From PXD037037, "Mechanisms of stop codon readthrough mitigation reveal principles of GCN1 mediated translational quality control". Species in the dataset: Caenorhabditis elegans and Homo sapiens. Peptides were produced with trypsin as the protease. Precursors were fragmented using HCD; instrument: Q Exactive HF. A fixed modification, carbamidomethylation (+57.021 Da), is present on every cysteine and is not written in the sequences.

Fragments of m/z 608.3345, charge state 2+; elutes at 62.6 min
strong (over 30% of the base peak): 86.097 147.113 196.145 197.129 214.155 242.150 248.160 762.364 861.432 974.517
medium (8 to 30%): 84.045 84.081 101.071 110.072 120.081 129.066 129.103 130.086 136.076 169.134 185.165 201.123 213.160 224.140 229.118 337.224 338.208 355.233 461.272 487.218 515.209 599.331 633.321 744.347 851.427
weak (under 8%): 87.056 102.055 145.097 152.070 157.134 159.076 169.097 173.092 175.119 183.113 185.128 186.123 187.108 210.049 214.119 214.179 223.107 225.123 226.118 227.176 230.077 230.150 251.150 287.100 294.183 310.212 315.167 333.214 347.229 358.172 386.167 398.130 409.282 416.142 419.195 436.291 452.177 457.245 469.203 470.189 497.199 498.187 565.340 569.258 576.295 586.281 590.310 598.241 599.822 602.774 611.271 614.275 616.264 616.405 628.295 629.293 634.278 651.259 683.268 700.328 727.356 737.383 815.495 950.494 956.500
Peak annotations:
  84.045 imm(E-18)
  84.081 imm(K-17)
  86.097 imm(L/I)
  87.056 imm(N)
  101.071 a1
  102.055 imm(E)
  129.103 y1-18
  130.086 y1-17
  147.113 y1
  183.113 int. VT-18
  185.165 int. LV-28
  186.123 int. NV-28
  201.123 int. VT
  213.160 int. LV
  214.119 int. NV
  214.155 a2
  224.140 b2-18
  225.123 b2-17
  227.176 int. IL
  229.118 int. VE
  230.077 int. DN
  230.150 y2-18
  242.150 b2
  248.160 y2
  287.100 int. GDN
  315.167 int. NVT
  337.224 b3-18
  338.208 b3-17
  347.229 y3
  355.233 b3
  386.167 int. GDNV
  416.142 int. EGDN
  436.291 b4-18
  461.272 y4
  565.340 b5-18
  576.295 y5
  599.331 parent-18^2
  599.822 parent-17^2
  633.321 y6
  737.383 b7-18
  744.347 y7-18
  762.364 y7
  851.427 b8-18
  861.432 y8
  950.494 b9-18
  956.500 y9-18
  974.517 y9
Possible peptides:
* QILVEGDNVTK	near certain, 99%
Modifications: none; Calculated mass: 1214.6507 Da; Mass error: +3.1 ppm; Order not shown by the fragments: Q1-I2